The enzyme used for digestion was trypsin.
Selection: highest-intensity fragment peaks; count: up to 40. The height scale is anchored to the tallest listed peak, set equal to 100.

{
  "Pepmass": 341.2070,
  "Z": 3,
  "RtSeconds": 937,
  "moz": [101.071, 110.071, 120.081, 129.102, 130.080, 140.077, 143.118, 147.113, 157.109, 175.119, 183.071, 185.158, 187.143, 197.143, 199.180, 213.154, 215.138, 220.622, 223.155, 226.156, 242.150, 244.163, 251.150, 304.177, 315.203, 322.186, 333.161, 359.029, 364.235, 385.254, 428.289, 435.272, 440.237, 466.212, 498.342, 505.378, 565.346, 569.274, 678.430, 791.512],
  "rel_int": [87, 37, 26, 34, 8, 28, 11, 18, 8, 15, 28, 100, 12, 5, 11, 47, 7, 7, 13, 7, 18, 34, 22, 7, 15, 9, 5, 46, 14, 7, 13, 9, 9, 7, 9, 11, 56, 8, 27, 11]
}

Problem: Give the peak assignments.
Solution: 110.071 H immonium, 129.102 y1-18, 147.113 y1, 226.156 y2-18, 244.163 y2, 315.203 y3, 322.186 internal-HIA, 364.235 internal-LLH, 428.289 y4, 435.272 internal-LHIA, 565.346 y5, 678.430 y6, 791.512 y7

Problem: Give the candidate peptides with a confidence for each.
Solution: ETLLHIAPK
Reliability: 0.99
Next best: none close

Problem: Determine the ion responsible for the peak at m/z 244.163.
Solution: Peak m/z 244.163 -> y2: the last 2 residues (PK), charge 1+.

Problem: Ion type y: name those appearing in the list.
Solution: y1, y2, y3, y4, y5, y6 and y7.

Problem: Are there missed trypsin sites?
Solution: Zero.